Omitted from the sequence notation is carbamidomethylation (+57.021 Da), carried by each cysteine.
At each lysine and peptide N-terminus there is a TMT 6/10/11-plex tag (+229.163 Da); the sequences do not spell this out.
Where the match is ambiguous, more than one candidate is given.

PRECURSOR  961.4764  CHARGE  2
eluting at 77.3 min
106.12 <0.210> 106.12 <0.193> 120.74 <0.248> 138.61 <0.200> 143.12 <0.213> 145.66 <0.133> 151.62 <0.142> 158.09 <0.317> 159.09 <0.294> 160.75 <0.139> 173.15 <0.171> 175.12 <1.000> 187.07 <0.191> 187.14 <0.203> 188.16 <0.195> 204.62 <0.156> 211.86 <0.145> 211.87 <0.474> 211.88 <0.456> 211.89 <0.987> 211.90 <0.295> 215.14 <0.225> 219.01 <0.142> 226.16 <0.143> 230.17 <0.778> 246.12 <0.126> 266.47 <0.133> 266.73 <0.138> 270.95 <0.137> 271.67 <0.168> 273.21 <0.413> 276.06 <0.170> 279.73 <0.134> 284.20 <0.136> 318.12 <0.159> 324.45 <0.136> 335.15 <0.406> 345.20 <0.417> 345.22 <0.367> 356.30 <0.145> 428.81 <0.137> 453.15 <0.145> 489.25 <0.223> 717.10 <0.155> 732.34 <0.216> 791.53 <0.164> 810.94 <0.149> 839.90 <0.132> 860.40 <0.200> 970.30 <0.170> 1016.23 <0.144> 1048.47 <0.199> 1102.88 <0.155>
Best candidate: DSGENGATSWTLEGLR
Certainty: 90%
Modifications: only the fixed ones
Elemental formula: C78[13C]4H129N22[15N]O30
Calculated monoisotopic mass: 1920.9380 Da
Error: +0.1 ppm
Explained intensity: 31%
Cleavages seen: 7 of 15
Protein: RNA polymerase II transcriptional coactivator (Ssb-c31a, Q9VLR5)
Position in protein: 40-55
Protein's organism: Drosophila melanogaster
Measured neutral mass: 1920.938 Da
Residues whose order the peaks leave open: S2-G3, E4-N5, G6-A7, T8-S9, W10-E13, G14-L15
Peak assignments: y1-NH3 (158.09); W immonium (159.09); y1 (175.12); intact tag (230.17); b1 (345.20); y3 (345.22); b3 (489.25); b5 (732.34); b7 (860.40); b9 (1048.47)

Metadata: Sample: Drosophila melanogaster. Experimental condition: material: whole embryos; time: 3-5 h after egg laying (post-MZT); extract: iPOND streptavidin pull-down of EdU-labelled nascent chromatin; multiplexed conditions: EdU pulse and thymidine chase replicates. The proteins underwent trypsin digestion. Note that fragmentation was by HCD.